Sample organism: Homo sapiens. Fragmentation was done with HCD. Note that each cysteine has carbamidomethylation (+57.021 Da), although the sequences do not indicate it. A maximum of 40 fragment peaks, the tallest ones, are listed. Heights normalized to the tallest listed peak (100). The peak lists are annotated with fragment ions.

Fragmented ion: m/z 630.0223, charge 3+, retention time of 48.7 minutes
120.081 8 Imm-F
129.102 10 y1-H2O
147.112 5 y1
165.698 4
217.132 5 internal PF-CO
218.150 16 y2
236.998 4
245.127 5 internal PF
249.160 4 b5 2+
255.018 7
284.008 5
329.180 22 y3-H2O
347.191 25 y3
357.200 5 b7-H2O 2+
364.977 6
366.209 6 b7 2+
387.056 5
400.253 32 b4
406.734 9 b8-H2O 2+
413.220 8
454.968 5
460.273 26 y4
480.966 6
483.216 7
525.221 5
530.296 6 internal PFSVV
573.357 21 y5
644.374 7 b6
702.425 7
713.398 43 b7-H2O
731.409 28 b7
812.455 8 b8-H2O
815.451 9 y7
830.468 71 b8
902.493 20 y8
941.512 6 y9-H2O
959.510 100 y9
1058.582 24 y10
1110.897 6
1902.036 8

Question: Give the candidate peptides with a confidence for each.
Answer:
* KASIPFSVVGSNQLIEAK 0.99

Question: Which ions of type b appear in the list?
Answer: b4, b5, b6, b7 and b8.

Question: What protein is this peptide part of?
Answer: Septin-2 (SEPTIN2, Q15019), residues 232 to 249.

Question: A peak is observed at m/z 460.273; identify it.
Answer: The identity of the m/z 460.273 peak is y4: the last 4 residues (IEAK), charge 1+.